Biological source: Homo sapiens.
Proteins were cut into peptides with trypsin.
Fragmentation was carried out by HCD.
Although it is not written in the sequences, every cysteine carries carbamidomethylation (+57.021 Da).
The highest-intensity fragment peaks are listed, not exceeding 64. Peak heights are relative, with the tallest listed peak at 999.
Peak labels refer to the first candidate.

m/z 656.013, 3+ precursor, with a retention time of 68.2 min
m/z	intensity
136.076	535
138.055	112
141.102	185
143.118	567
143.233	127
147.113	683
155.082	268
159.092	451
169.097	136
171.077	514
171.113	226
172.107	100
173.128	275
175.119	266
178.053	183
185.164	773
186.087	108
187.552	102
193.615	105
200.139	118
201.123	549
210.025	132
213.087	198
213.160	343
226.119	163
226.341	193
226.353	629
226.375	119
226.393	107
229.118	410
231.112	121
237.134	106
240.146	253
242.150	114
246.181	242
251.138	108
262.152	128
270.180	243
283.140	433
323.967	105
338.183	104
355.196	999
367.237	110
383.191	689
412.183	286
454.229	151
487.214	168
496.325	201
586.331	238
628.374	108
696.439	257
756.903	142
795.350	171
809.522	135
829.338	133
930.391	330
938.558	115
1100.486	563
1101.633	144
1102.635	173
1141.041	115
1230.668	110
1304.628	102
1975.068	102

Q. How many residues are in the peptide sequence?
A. The peptide has 18 residues.

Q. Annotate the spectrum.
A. 147.113 = y1, 246.181 = y2, 496.325 = y4, 696.439 = y6, 809.522 = y7, 938.558 = y8, 1101.633 = y9, 1230.668 = y10, 756.903 = y13++, 213.087 = b2, 383.191 = b4, 454.229 = b5, 355.196 = a4, 226.119 = internal-APG, 242.150 = internal-GLA, 283.140 = internal-PGQ, 338.183 = internal-SLH, 412.183 = internal-PGQE, 136.076 = Imm-Y, 1102.635 = y9 13C

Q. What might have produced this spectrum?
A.
- (pyro)-QTGLAPGQEYEISLHIVK [0.99]

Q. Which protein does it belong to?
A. Tenascin (TNC, P24821), residues 770 to 787.

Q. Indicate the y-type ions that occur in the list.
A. y1, y2, y4, y6, y7, y8, y9, y10 and y13.

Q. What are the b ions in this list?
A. b2, b4 and b5.

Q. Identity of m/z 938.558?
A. m/z 938.558 represents y8, namely the last 8 residues (EISLHIVK), charge 1+.